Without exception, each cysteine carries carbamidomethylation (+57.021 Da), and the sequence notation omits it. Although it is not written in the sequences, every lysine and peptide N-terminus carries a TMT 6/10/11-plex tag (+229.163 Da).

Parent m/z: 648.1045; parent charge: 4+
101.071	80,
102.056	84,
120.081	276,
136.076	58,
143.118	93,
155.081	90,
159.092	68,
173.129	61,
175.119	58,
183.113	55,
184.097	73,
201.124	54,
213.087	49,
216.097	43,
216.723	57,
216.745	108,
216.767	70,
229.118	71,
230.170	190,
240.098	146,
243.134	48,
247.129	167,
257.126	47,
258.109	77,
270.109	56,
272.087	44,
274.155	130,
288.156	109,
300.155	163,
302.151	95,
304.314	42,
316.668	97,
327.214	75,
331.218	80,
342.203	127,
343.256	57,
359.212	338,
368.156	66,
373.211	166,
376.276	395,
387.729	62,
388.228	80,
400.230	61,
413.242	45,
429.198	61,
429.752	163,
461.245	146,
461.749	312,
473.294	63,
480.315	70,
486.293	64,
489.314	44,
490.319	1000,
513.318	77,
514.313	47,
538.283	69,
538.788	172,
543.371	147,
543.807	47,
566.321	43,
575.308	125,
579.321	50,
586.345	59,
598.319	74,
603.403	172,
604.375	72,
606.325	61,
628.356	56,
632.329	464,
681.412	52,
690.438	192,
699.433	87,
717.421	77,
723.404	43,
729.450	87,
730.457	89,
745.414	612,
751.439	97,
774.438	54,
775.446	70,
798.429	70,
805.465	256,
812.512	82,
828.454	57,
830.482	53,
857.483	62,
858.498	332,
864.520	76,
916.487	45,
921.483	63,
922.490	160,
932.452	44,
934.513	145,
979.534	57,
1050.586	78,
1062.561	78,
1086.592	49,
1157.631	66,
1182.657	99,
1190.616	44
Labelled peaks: y1 +K at 376.276 | y2 +N at 490.319 | y3 +I at 603.403 | y4 +S at 690.438 | y5 +D at 805.465 | y6 +E at 934.513 | y7 +Q at 1062.561 | y8 +Q at 1190.616 | y15²⁺ at 979.534 | b1 +T at 331.218 | b3 +PM(+15.99) at 575.308 | b4 +G at 632.329 | b5 +I at 745.414 | b6 +I at 858.498 | b8 +LD at 1086.592 | b9 +A at 1157.631 | y2-NH3 at 473.294 | y6-H2O at 916.487 | b5-CH4SO at 681.412 | a5 at 717.421 | int(LDA) at 300.155 | int(ILD) at 342.203 | int(ILDA) at 413.242 | int(DALE) at 429.198 | immonium Q at 101.071 | immonium E at 102.056 | whole tag at 230.170
Proposed sequence: TPM(+15.99)GIILDALEQQEDSINK
Conf.: high, 99%
Close rivals: nothing close
Modified residues: oxidation on M3 | Formula: C106[13C]8H191N25[15N]2O38S | Theoretical neutral mass: 2588.3773 Da | Mass error: +4.5 ppm | Bonds covered: 15 of 18 | Organism: Rattus norvegicus | Neutral mass: 2588.389 Da

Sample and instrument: Sample species: Rattus norvegicus. The sample: material: adenohypophysis; multiplexed conditions: negative control and GnRH (gonadorelin) treated. The enzyme used for digestion was trypsin. Fragmentation: HCD; instrument: Q Exactive HF.